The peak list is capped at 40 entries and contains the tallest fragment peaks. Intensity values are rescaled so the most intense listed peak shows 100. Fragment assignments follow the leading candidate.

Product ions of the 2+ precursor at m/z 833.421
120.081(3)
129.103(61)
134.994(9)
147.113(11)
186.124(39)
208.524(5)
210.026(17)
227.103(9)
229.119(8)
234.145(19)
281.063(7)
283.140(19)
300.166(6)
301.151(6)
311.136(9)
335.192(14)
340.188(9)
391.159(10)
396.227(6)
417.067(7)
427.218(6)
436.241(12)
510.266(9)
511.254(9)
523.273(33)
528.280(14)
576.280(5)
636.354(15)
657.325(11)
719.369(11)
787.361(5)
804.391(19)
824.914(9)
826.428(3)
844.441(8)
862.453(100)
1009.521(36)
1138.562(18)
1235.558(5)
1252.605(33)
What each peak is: y1 +K = 147.11; y2 +S = 234.15; y3 +T = 335.19; y4 +T = 436.24; y5 +S = 523.27; y6 +I = 636.35; y8 +PE = 862.45; y9 +F = 1009.52; y10 +E = 1138.56; y11 +N = 1252.61; y13++ +GK = 719.37; b2 +LD = 229.12; b5 +GKN = 528.28; b6 +E = 657.33; b7 +F = 804.39; y1-H2O = 129.10; y8-H2O = 844.44; b4-H2O = 396.23; b5-H2O = 510.27; b5-NH3 = 511.25; b7-NH3 = 787.36; precursor-NH3++ = 824.91; internal-GK = 186.12; internal-PE = 227.10; internal-GKN = 300.17; internal-DGK = 301.15; internal-PEI = 340.19; internal-NEF = 391.16; internal-PEIS = 427.22; immonium F = 120.08
Leading candidate: LDGKNEFPEISTTSK
Probability correct: 0.99
Modified residues: none | Formula: C72H116N18O27 | Calculated mass: 1664.8257 Da | Explained intensity: 86% | Cleavages seen: 11 of 14 | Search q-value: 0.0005 | Stretches of unproven order: L1-D2, G3-K4, P8-E9

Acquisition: Cleaved with trypsin. Recorded with HCD fragmentation (instrument: Q Exactive HF).